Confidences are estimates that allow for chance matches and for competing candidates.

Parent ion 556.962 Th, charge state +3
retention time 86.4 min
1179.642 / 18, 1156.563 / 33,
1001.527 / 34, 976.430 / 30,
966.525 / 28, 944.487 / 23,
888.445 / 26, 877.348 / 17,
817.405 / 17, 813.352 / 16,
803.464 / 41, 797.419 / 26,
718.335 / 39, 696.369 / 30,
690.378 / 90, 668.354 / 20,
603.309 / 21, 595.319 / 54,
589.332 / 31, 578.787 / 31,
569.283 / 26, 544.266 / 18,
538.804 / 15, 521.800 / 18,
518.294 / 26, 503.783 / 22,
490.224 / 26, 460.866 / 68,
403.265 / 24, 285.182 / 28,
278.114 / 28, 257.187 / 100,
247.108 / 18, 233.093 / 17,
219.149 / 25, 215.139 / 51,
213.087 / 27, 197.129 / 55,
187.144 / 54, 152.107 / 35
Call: VFNAHVIAVDINNDK
Estimated probability: 0.99
PTMs: none; Formula: C74H117N21O23; Monoisotopic mass: 1667.8631 Da; Backbone bonds with an ion: 7 of 14; Source protein: Alcohol dehydrogenase (SPD_0265, A0A0H2ZPZ1); Measured neutral mass: 1667.864 Da; Order taken from the database: V1-H5, N12-K15
Assignments: a2 219.149, y4 490.224, b5 569.283, y5 603.309, b6 668.354, y6 718.335, y7 817.405, y8 888.445, y9 1001.527, b11 1179.642

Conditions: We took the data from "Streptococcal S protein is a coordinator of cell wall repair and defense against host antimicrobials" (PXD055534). The sample analysed here came from Streptococcus pneumoniae D39. Sample conditions: strain: D39; material: cell lysate; medium: C+Y medium; time: exponential phase (OD600 0.2); extract: GFP-Trap pull-down. The digestion used trypsin. Mass spectrometer used: Orbitrap Exploris 480.